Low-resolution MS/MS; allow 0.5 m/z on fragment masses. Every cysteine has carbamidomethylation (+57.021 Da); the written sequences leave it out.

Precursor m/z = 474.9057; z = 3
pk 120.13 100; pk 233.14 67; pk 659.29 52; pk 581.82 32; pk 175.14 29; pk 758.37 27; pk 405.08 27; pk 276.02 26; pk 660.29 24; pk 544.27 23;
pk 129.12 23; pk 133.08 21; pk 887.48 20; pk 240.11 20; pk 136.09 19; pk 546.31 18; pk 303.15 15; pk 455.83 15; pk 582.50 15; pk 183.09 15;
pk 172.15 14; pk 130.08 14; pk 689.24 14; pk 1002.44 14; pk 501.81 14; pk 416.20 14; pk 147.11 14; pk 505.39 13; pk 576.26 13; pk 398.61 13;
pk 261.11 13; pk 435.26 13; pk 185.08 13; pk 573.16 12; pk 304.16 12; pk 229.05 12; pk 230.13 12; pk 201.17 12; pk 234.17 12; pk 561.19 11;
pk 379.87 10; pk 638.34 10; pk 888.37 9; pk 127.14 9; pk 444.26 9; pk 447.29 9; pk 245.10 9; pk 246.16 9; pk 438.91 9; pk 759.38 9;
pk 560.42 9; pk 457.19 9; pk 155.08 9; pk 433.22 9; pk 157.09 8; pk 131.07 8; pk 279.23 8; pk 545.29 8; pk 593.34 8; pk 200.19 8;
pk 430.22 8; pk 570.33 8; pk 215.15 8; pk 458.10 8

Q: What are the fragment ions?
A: y1 175.14 | y2 303.15 | y3 416.20 | y4 544.27 | y5 659.29 | y6 758.37 | y6++ 379.87 | y7 887.48 | y7++ 444.26 | y8 1002.44 | y8++ 501.81 | y9++ 581.82 | y10++ 638.34 | b2 261.11 | b9++ 561.19 | y1-H2O 157.09 | a2 233.14 | imm(F) 120.13 | y4 isotope 545.29 | y5 isotope 660.29 | y6 isotope 759.38 | y7 isotope 888.37

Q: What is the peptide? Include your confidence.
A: FICDEVDQIKR
Posterior probability: 99%

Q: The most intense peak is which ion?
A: The annotation at m/z 120.13 is imm(F), which stands for the immonium ion of phenylalanine.

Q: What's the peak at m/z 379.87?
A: m/z 379.87 is labelled y6++, which refers to the last 6 residues (VDQIKR), charge 2+.

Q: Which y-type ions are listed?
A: y1, y2, y3, y4, y5, y6, y7, y8, y9 and y10.

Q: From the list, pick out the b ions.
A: b2 and b9.